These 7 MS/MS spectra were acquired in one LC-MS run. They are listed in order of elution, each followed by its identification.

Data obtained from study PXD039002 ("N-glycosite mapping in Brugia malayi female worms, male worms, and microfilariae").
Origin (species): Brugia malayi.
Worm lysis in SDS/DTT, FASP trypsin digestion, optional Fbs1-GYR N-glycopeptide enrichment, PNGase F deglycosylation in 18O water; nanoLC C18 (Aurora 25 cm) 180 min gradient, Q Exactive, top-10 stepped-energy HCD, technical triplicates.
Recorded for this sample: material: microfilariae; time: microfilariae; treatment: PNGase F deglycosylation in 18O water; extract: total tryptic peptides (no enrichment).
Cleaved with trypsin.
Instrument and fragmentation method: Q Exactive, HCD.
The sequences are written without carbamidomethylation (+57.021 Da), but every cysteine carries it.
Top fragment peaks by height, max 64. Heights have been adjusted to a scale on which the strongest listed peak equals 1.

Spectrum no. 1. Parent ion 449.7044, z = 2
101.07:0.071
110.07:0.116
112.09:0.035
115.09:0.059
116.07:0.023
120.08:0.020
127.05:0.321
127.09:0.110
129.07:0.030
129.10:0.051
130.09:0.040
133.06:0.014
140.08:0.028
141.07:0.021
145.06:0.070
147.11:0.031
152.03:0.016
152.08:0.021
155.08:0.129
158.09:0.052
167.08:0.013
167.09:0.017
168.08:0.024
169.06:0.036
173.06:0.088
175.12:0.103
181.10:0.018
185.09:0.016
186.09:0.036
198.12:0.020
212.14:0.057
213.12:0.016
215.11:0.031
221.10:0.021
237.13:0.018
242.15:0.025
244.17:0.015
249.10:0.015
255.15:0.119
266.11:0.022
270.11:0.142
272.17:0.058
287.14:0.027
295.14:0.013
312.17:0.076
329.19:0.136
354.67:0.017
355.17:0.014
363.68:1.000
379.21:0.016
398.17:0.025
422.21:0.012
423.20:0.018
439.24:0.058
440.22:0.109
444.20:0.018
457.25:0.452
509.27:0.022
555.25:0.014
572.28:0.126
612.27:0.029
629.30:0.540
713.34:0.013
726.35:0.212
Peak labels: 175.12 y1 +R; 272.17 y2 +P; 329.19 y3 +G; 457.25 y4 +Q; 572.28 y5 +D; 629.30 y6 +G; 726.35 y7 +P; 363.68 y7++; 173.06 b2 +GD; 270.11 b3 +P; 158.09 y1-NH3; 255.15 y2-NH3; 312.17 y3-NH3; 439.24 y4-H2O; 440.22 y4-NH3; 555.25 y5-NH3; 612.27 y6-NH3; 354.67 y7-H2O++; 355.17 y7-NH3++; 145.06 a2; 127.09 int(PG-CO); 155.08 int(PG); 186.09 int(QG); 398.17 int(PGDQ); 101.07 imm. Q; 112.09 imm. R-NH3
First choice: GDPGDQGPR
ID confidence: secure, 99%
Lower-ranked matches: n/a
Precursor mass error: +0.2 ppm | Share of listed intensity explained: 75% | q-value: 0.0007 | Observed mass: 897.394 Da | Order not fixed by the main ion series: G1-D2

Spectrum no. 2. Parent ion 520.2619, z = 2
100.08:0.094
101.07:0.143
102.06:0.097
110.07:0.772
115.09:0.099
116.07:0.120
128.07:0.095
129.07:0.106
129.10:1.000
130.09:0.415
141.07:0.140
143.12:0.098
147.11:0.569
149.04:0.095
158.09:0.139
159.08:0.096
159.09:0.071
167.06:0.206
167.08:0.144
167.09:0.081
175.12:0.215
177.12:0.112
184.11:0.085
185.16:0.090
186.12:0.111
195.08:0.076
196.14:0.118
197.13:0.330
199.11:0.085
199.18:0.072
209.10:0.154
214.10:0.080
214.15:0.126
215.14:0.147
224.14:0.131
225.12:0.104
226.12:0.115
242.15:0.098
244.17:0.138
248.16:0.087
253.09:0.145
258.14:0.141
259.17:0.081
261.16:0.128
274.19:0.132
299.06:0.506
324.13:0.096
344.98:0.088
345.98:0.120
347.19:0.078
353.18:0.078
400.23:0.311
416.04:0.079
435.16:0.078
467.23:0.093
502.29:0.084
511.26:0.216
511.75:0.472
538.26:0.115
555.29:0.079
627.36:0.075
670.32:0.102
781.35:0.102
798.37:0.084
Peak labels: 147.11 y1 +K; 347.19 y3 +AE; 555.29 y5 +AH; 670.32 y6 +D; 798.37 y7 +Q; 242.15 b2 +QL; 129.10 y1-H2O; 130.09 y1-NH3; 258.14 y2-H2O; 781.35 y7-NH3; 224.14 b2-H2O; 225.12 b2-NH3; 353.18 b3-NH3; 467.23 b4-H2O; 538.26 b5-H2O; 101.07 a1; 214.15 a2; 511.26 prec-H2O++; 511.75 prec-NH3++; 324.13 int(DAH); 102.06 imm. E; 110.07 imm. H
First choice: QLQDAHAEK
ID confidence: secure, 99%
Lower-ranked matches: n/a
Precursor mass error: -0.2 ppm | Share of listed intensity explained: 49% | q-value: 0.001 | Observed mass: 1038.509 Da | Order not fixed by the main ion series: Q1-L2, A5-H6, A7-E8

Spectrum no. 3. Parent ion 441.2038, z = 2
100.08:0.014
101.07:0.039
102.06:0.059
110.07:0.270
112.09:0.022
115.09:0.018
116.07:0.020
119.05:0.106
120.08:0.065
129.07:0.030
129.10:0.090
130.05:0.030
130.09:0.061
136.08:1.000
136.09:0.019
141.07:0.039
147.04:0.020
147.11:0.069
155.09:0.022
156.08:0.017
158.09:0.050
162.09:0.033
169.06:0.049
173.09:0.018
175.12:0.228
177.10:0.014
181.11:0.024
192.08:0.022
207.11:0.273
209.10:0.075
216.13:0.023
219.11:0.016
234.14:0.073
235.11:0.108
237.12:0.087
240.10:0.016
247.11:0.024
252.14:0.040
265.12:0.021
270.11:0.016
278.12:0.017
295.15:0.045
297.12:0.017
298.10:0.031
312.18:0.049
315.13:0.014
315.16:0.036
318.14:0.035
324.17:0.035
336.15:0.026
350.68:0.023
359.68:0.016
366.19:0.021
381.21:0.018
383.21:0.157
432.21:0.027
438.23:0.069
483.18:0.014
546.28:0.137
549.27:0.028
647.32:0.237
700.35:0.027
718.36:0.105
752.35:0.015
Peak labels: 147.11 y1 +K; 234.14 y2 +S; 381.21 y3 +F; 438.23 y4 +G; 752.35 y7 +GEQ; 129.10 y1-H2O; 130.09 y1-NH3; 216.13 y2-H2O; 549.27 y5-NH3; 169.06 b2-H2O; 298.10 b3-H2O; 483.18 b5-H2O; 102.06 a1; 101.07 imm. Q; 120.08 imm. F
First choice: EGEQGFSK
ID confidence: probable, 90%
Lower-ranked matches: n/a
Precursor mass error: +0.4 ppm | Share of listed intensity explained: 16% | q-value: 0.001 | Organism: Brugia malayi | Observed mass: 880.393 Da | Order not fixed by the main ion series: G2-Q4
Probably mixed in: YATYAHR [z=2] - 175.12 y1; 235.11 b2; 312.18 y2; 336.15 b3; 383.21 y3; 546.28 y4; 647.32 y5; 718.36 y6

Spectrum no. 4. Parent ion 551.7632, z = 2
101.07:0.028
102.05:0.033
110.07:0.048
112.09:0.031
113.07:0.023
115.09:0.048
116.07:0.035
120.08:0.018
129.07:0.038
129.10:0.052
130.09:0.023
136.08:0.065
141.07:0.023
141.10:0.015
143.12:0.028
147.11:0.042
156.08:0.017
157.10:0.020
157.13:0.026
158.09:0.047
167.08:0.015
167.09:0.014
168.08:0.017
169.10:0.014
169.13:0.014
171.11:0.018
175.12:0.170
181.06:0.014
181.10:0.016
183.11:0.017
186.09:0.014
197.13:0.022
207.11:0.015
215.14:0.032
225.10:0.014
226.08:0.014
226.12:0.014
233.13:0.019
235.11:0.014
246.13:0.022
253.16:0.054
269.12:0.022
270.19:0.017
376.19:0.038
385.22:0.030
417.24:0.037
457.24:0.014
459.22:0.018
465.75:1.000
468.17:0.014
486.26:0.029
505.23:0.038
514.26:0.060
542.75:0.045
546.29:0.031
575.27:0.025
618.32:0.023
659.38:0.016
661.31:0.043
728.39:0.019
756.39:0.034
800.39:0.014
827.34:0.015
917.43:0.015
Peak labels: 175.12 y1 +R; 376.19 y4 +SGG; 505.23 y5 +E; 618.32 y6 +I; 917.43 y9 +PSD; 459.22 y9++; 186.09 b2 +QG; 168.08 b2-H2O; 468.17 b5-NH3; 101.07 a1; 158.09 a2; 542.75 prec-H2O++; 102.05 imm. E; 112.09 imm. R-NH3
First choice: QGPSDIESGGR
ID confidence: probable, 90%
Lower-ranked matches: n/a
Precursor mass error: +6.1 ppm | Share of listed intensity explained: 19% | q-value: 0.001 | Organism: Brugia malayi | Observed mass: 1101.512 Da | Order not fixed by the main ion series: Q1-G2, P3-D5, S8-G10

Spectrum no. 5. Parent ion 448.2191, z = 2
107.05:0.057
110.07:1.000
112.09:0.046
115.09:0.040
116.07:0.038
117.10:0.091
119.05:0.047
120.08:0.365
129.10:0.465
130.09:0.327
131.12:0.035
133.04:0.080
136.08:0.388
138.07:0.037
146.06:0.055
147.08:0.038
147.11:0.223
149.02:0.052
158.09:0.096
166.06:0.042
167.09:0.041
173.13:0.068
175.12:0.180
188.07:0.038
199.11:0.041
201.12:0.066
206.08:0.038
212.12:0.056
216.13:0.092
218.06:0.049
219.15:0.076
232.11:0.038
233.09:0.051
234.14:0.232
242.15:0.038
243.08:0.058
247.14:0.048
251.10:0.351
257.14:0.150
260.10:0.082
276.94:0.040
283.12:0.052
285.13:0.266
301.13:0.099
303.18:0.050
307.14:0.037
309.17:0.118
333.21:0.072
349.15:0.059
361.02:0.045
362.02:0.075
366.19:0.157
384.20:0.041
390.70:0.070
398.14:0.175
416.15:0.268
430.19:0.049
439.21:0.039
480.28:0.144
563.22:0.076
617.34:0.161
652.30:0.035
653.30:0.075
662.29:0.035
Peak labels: 147.11 y1 +K; 234.14 y2 +S; 333.21 y3 +V; 480.28 y4 +F; 617.34 y5 +H; 309.17 y5++; 390.70 y6++ +Y; 416.15 b3 +DYH; 563.22 b4 +F; 662.29 b5 +V; 129.10 y1-H2O; 130.09 y1-NH3; 216.13 y2-H2O; 398.14 b3-H2O; 251.10 a2; 439.21 prec-H2O++; 219.15 int(FV-CO); 247.14 int(FV); 257.14 int(HF-CO); 285.13 int(HF); 301.13 int(YH); 384.20 int(HFV); 110.07 imm. H; 120.08 imm. F; 136.08 imm. Y
First choice: DYHFVSK
ID confidence: secure, 99%
Lower-ranked matches: n/a
Precursor mass error: +0.1 ppm | Share of listed intensity explained: 70% | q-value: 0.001 | Organism: Brugia malayi | Observed mass: 894.424 Da | Order not fixed by the main ion series: none

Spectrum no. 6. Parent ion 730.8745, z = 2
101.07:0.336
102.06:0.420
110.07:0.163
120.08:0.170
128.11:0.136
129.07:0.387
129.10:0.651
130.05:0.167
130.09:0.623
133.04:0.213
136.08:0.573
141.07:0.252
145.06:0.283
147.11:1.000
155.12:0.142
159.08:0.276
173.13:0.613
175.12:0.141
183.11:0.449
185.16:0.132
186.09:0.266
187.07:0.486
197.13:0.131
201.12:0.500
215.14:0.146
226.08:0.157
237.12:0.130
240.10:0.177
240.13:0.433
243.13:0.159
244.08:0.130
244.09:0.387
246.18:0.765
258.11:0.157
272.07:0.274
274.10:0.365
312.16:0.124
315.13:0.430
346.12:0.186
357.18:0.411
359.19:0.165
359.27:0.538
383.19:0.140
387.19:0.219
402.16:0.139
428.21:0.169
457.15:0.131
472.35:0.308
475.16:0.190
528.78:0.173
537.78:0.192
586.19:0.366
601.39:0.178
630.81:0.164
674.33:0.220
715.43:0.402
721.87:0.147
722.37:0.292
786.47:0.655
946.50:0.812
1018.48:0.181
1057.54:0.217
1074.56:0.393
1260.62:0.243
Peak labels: 147.11 y1 +K; 246.18 y2 +V; 359.27 y3 +L; 472.35 y4 +L; 601.39 y5 +E; 715.43 y6 +N; 786.47 y7 +A; 946.50 y8 +C; 1074.56 y9 +Q; 537.78 y9++; 1260.62 y11 +GE; 630.81 y11++; 674.33 y12++ +S; 201.12 b2 +LS; 387.19 b4 +GE; 129.10 y1-H2O; 130.09 y1-NH3; 1057.54 y9-NH3; 528.78 y9-H2O++; 183.11 b2-H2O; 240.13 b3-H2O; 173.13 a2; 359.19 a4; 721.87 prec-H2O++; 145.06 int(SG); 159.08 int(GE-CO); 186.09 int(AN); 187.07 int(GE); 215.14 int(EL-CO); 226.08 int(NE-H2O); 240.10 int(EQ-H2O); 243.13 int(EL); 244.09 int(NE); 258.11 int(EQ); 274.10 int(SGE); 315.13 int(GEQ); 346.12 int(CAN); 357.18 int(NEL); 402.16 int(SGEQ); 428.21 int(ANEL); 475.16 int(GEQC); 101.07 imm. Q; 102.06 imm. E; 133.04 imm. C(cam)
First choice: LSGEQCANELLVK
ID confidence: secure, 99%
Lower-ranked matches: n/a
Precursor mass error: +0.3 ppm | Share of listed intensity explained: 79% | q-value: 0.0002 | Observed mass: 1459.734 Da | Order not fixed by the main ion series: G3-E4

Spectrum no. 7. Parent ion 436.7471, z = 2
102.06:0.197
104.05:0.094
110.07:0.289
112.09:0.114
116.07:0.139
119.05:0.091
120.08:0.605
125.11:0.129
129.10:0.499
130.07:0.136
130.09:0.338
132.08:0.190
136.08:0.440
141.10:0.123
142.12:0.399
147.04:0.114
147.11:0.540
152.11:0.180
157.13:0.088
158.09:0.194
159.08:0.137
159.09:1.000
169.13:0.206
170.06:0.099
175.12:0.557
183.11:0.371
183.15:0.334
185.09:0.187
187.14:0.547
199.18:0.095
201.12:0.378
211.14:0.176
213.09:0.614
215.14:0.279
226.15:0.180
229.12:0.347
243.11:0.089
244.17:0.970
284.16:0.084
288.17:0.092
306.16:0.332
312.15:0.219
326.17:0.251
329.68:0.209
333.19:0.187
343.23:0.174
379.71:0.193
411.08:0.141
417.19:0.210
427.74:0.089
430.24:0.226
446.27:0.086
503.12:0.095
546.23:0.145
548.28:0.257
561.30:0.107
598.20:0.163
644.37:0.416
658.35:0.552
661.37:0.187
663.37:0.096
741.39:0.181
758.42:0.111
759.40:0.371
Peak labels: 147.11 y1 +K; 244.17 y2 +P; 430.24 y3 +W; 644.37 y5 +TI; 759.40 y6 +D; 229.12 b2 +LD; 129.10 y1-H2O; 130.09 y1-NH3; 226.15 y2-H2O; 741.39 y6-H2O; 312.15 b3-H2O; 201.12 a2; 427.74 prec-H2O++; 159.09 imm. W
First choice: LDTIWPK
ID confidence: probable, 95%
Lower-ranked matches: n/a
Precursor mass error: -0.8 ppm | Share of listed intensity explained: 35% | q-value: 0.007 | Organism: Brugia malayi | Observed mass: 871.480 Da | Order not fixed by the main ion series: T3-I4